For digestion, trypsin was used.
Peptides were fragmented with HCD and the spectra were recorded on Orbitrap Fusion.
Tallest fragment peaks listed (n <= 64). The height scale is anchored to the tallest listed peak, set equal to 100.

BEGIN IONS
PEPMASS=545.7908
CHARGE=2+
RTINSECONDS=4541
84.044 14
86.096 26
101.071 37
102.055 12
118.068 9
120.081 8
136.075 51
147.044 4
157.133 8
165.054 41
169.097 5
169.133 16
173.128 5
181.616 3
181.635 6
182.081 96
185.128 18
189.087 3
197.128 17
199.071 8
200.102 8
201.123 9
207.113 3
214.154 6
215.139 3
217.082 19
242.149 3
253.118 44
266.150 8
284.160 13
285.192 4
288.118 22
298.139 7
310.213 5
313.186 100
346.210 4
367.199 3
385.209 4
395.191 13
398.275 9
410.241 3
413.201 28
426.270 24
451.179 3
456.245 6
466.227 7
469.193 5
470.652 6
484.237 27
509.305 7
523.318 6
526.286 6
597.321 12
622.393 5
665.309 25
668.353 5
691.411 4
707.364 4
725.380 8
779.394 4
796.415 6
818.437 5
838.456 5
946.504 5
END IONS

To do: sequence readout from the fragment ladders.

The 2+ precursor at m/z 545.7908 corresponds to a neutral mass of 1089.567 Da.

In the y series, reading runs from the C-terminus and begins at water plus a proton (19.018):
y1 182.081: +163.063 = Y
y2 253.118: +71.037 = A
y4 469.193: +216.075 = a gap that may be C + L/I, or D + T, or E + S (this step gives no order)
y6 665.309: +196.116 = a gap that may be P + V (this step gives no order)
Subtracting the last y ion from MH+: 425.27 = a gap that this step does not resolve

Reading the b ions from the N-terminus, with a proton (1.007) as the start:
b2 185.128: +184.121 = a gap that may be A + L/I (this step gives no order)
b3 313.186: +128.058 = Q
b4 426.270: +113.084 = L/I
b5 523.318: +97.048 = P
b6 622.393: +99.075 = V
b8 838.456: +216.063 = a gap that may be D + T, or E + S (this step gives no order)
Subtract the last b ion from the whole peptide (MH+, less water): 234.11 = a gap that may be A + Y, or F + S, or H + P (this step gives no order)

From these steps alone: [gap 184.121]QLPV[gap 216.063]AY. Any L could be I.

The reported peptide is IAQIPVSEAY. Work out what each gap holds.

Gap 184.121 -> IA (184.121)
Gap 216.063 -> SE (216.075)
Calculated mass 1089.571 Da; observed 1089.567 Da.

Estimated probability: 99%
Peaks accounted for:
y1 +Y: 182.081
y2 +A: 253.118
y4 +SE: 469.193
y6 +PV: 665.309
b2 +IA: 185.128
b3 +Q: 313.186
b4 +I: 426.270
b5 +P: 523.318
b6 +V: 622.393
b8 +SE: 838.456
y4-H2O: 451.179
b7-H2O: 691.411
a2: 157.133
a3: 285.192
a4: 398.275
int PV-CO: 169.133
int SE-CO: 189.087
int PV: 197.128
int SE-H2O: 199.071
int AQ: 200.102
int QI-CO: 214.154
int SE: 217.082
int QI: 242.149
int PVS-H2O: 266.150
int PVS: 284.160
int SEA: 288.118
int IPV: 310.213
int AQIP: 410.241
int PVSE: 413.201
int PVSEA: 484.237
immonium E-H2O: 84.044
immonium L/I: 86.096
immonium Q: 101.071
immonium E: 102.055
immonium Y: 136.075